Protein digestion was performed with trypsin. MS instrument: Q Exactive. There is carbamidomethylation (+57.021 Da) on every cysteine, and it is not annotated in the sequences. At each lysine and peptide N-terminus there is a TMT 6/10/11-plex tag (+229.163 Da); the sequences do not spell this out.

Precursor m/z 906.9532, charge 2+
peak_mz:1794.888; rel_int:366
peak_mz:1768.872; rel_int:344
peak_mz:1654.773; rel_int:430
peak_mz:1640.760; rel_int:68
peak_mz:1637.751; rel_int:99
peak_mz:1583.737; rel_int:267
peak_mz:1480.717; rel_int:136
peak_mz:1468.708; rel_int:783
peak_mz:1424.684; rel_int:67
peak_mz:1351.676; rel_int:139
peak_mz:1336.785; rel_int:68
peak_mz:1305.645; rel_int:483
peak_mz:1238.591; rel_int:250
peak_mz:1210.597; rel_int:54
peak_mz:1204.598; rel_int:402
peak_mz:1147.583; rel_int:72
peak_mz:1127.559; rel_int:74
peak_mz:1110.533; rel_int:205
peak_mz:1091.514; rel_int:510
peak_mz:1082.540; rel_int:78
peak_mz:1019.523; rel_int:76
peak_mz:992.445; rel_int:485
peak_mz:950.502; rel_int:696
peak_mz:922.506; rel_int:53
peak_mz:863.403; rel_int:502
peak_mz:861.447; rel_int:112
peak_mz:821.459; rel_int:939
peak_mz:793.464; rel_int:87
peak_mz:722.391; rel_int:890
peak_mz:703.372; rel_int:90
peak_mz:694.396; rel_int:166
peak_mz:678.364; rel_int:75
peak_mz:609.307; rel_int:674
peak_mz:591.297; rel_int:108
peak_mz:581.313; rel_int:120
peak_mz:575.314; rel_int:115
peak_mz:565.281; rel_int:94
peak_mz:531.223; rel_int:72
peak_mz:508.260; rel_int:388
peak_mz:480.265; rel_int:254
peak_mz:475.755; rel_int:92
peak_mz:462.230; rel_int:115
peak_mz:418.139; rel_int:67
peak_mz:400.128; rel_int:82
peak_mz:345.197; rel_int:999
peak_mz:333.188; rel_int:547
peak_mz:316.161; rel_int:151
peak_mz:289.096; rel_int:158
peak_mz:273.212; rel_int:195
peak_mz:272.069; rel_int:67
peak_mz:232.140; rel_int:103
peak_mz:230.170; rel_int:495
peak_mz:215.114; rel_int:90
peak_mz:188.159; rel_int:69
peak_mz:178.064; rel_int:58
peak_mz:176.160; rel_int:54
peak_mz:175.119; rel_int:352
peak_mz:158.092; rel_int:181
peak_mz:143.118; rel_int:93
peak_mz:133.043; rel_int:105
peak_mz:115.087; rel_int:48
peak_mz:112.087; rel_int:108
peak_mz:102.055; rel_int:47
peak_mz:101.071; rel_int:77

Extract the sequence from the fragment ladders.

With a charge of 2+, the precursor at m/z 906.9532 amounts to 1811.892 Da as a neutral molecule.

y-ion ladder, read starting at the C-terminus, from H2O plus a proton (19.018):
y1 175.119: +156.101 = R
y2 232.140: +57.021 = G
y3 333.188: +101.048 = T
y4 462.230: +129.042 = E
y5 575.314: +113.084 = L/I
y6 703.372: +128.058 = Q
y7 863.403: +160.031 = C(+57.02)
y8 992.445: +129.042 = E
y9 1091.514: +99.069 = V
y10 1204.598: +113.084 = L/I
y11 1305.645: +101.047 = T
y12 1468.708: +163.063 = Y
MH+ exceeds the last y ion by 344.19, corresponding to D with the terminal +229.16

b ladder, read from the N-terminal end, beginning with a proton (1.007):
b1 345.197: +344.190 = D with the terminal +229.16
b2 508.260: +163.063 = Y
b3 609.307: +101.047 = T
b4 722.391: +113.084 = L/I
b5 821.459: +99.068 = V
b6 950.502: +129.043 = E
b7 1110.533: +160.031 = C(+57.02)
b8 1238.591: +128.058 = Q
b9 1351.676: +113.085 = L/I
b10 1480.717: +129.041 = E
From the final b ion to the whole peptide (MH+ minus water): 314.17 = an unassigned stretch

The peptide that matches is DYTLVECQLETGR, with a calculated mass of 1811.893 Da. The masses do not tell L from I, so that choice is not read from the ladders.

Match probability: 0.99
Labelled peaks:
imm Q 101.071
imm E 102.055
imm R-NH3 112.087
imm C(cam) 133.043
y1-NH3 158.092
y1 175.119
y2-NH3 215.114
intact tag 230.170
y2 232.140
internal-CQ 289.096
y3-NH3 316.161
y3 333.188
b1 345.197
internal-ECQ-H2O 400.128
internal-ECQ 418.139
y4 462.230
a2 480.265
b2 508.260
internal-ECQL 531.223
y5 575.314
a3 581.313
b3-H2O 591.297
b3 609.307
a4 694.396
y6 703.372
b4 722.391
a5 793.464
b5 821.459
y7 863.403
a6 922.506
b6 950.502
y8 992.445
a7 1082.540
y9 1091.514
b7 1110.533
y10 1204.598
a8 1210.597
b8 1238.591
y11 1305.645
b9 1351.676
y12 1468.708
b10 1480.717